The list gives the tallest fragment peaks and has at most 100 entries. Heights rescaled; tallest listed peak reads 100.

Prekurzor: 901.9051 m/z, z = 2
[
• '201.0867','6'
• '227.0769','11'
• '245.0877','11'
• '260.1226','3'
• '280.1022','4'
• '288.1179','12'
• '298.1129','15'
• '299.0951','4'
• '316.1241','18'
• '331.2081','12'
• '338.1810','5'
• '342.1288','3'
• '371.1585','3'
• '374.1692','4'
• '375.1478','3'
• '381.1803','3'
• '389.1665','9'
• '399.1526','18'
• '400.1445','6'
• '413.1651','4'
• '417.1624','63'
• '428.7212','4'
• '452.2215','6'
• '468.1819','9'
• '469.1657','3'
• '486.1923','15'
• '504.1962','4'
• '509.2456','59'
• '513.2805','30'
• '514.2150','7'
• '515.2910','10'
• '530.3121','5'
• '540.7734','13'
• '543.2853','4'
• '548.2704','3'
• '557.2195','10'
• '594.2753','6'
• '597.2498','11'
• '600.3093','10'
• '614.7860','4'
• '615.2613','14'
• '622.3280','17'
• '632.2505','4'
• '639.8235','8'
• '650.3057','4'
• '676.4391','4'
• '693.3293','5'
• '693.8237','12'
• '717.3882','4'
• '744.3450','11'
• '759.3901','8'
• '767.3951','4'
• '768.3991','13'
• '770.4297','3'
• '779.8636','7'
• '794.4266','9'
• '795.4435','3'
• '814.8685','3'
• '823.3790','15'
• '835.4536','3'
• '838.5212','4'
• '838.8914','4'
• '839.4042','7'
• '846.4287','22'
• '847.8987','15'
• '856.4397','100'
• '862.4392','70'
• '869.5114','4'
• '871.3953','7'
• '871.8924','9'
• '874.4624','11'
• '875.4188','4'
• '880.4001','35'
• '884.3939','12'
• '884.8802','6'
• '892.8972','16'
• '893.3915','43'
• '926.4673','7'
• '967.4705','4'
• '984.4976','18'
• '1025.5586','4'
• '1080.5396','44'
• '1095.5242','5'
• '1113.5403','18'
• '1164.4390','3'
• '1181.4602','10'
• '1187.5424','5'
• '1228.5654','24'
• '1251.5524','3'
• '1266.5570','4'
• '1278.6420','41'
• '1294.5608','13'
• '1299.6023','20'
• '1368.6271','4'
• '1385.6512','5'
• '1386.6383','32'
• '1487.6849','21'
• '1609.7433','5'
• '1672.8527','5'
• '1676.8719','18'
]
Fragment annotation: 227.0769 [b2-18] | 245.0877 [b2] | 260.1226 [int(SAT)] | 298.1129 [b3-18] | 299.0951 [b3-17] | 316.1241 [b3] | 338.1810 [y2] | 375.1478 [int(TSAD)] | 400.1445 [b4-17] | 452.2215 [y3] | 486.1923 [b5-18] | 509.2456 [y4] | 548.2704 [y9-18^2+] | 614.7860 [y10^2+] | 622.3280 [y5] | 650.3057 [y11^2+] | 693.8237 [y12^2+] | 744.3450 [y13^2+] | 759.3901 [y6] | 779.8636 [y14^2+] | 814.8685 [y15-17^2+] | 823.3790 [y15^2+] | 856.4397 [y7] | 892.8972 [precursor-18^2+] | 893.3915 [precursor-17^2+] | 967.4705 [y8-17] | 984.4976 [y8] | 1095.5242 [y9-18] | 1113.5403 [y9] | 1228.5654 [y10] | 1294.5608 [b12] | 1299.6023 [y11] | 1368.6271 [y12-18] | 1386.6383 [y12] | 1487.6849 [y13]
Putative IDs:
1. (carb)-NSATSADEQPHIGNYR (near certain)
PTMs: carbamylation on the N-terminus; Calculated monoisotopic mass: 1801.7980 Da; Bonds covered: 14 of 15; Neutral mass: 1801.796 Da

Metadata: The sample analysed here came from Homo sapiens. Recorded for this sample: strain: BT-474; material: cultured breast cancer cells; extract: full proteome, hydrophilic strong anion exchange fractionation; fraction: 10. The proteins were cleaved with trypsin. The technique used to fragment the peptides was HCD.